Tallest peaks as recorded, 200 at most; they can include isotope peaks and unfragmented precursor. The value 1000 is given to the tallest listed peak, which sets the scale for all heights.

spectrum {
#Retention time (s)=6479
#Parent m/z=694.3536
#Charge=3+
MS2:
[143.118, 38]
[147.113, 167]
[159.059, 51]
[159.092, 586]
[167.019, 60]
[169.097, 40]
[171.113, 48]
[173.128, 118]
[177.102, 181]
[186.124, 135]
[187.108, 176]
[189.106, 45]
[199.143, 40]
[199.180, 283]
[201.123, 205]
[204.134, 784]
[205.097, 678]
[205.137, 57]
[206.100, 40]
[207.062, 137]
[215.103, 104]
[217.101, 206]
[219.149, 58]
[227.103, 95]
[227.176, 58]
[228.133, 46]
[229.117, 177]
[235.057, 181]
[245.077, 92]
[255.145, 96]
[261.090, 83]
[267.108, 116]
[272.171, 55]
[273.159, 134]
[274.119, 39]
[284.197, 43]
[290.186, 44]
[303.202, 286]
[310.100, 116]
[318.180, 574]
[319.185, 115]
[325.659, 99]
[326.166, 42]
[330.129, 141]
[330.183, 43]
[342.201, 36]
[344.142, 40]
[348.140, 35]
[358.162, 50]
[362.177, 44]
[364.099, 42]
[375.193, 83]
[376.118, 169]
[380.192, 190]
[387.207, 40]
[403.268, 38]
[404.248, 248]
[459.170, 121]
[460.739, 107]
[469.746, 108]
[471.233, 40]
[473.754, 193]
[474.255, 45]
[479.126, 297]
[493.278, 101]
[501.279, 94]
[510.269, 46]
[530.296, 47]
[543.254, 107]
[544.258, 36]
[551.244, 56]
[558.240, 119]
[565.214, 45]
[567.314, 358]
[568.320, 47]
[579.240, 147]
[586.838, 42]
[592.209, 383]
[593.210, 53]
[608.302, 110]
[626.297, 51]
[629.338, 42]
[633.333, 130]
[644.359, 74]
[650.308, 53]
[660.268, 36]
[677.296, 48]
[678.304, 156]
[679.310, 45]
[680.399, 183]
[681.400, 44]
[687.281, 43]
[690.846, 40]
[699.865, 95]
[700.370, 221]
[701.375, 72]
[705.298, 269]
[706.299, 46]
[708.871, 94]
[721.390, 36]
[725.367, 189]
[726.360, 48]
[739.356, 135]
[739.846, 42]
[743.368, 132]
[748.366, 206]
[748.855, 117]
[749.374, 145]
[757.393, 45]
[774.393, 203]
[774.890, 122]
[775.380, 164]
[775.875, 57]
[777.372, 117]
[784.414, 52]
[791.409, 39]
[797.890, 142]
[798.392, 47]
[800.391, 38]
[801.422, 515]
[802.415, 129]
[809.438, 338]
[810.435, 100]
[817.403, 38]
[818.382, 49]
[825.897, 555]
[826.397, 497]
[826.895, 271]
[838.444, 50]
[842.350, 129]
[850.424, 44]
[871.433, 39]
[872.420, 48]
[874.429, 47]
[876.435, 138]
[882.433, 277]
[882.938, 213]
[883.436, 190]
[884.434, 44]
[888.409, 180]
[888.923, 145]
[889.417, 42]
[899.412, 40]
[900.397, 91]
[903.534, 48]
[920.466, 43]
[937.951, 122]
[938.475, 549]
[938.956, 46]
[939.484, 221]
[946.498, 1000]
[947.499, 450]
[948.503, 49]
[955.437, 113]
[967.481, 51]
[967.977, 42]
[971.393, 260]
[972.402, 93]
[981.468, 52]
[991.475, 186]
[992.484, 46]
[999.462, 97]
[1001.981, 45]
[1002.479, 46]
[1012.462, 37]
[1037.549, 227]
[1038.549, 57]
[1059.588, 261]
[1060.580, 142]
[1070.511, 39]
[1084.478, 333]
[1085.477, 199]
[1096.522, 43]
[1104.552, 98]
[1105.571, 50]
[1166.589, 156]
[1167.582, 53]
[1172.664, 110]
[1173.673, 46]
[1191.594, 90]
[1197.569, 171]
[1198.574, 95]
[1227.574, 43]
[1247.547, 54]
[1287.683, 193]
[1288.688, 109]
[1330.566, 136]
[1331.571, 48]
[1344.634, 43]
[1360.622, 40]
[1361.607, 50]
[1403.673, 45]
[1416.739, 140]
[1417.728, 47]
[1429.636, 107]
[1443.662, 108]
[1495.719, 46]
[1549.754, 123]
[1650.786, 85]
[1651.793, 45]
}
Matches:
1) FGIICMEDLIHEIYTVGK	0.99
Mods: none | Theoretical neutral mass: 2080.0373 Da | Mass error: +0.8 ppm | Explained intensity: 43% | Bonds covered: 17 of 17 | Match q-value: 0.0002 | Precursor neutral mass: 2080.039 Da | Order taken from the database: none
Interpreted peaks: y8 = 946.498, y2 = 204.134, b2 = 205.097, b3 = 318.180, y14²⁺ = 825.897, y14²⁺ isotope = 826.397, y8 isotope = 947.499, y5 = 567.314, y7 = 809.438, CMED internal = 479.126, y3 = 303.202, y15²⁺ = 882.433, y14²⁺ 2nd isotope = 826.895, y9 = 1059.588, y4 = 404.248, y15²⁺ isotope = 882.938, y13²⁺ = 774.393, y11 = 1287.683, y8²⁺ = 473.754, IHE internal = 380.192, y15²⁺ 2nd isotope = 883.436, y6 = 680.399, a2 = 177.102, y2-NH3 = 187.108, MED internal = 376.118, y1 = 147.113, y12 = 1416.739, y2-H2O = 186.124, y13²⁺ isotope = 774.890, b3 isotope = 319.185, y10 = 1172.664, y11 isotope = 1288.688, HEIY internal = 543.254, LIHE internal = 493.278, y7 isotope = 810.435, y12-H2O²⁺ = 699.865, y12²⁺ = 708.871, y14 = 1650.786, y11²⁺ = 644.359, y2 isotope = 205.137, y17²⁺ = 967.481, EDL internal = 358.162, y8 2nd isotope = 948.503, y5 isotope = 568.320, y9²⁺ = 530.296, y10 isotope = 1173.673, y14 isotope = 1651.793, y8²⁺ isotope = 474.255, a3 = 290.186, y6 isotope = 681.400, IIC internal = 330.183, GII internal = 284.197, y10²⁺ = 586.838, y17²⁺ isotope = 967.977, CME internal = 364.099, GIIC internal = 387.207, b2 isotope = 206.100, HEIY internal isotope = 544.258, DLI internal = 342.201, ICM internal = 348.140

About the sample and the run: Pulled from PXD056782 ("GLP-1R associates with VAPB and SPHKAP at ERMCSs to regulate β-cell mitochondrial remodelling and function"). The sample was obtained from Rattus norvegicus. Sample details: material: beta cell line (insulinoma cells); extract: anti-FLAG co-immunoprecipitate, on-bead tryptic digest. Digestion was done with trypsin. Run on Q Exactive, fragmented with HCD.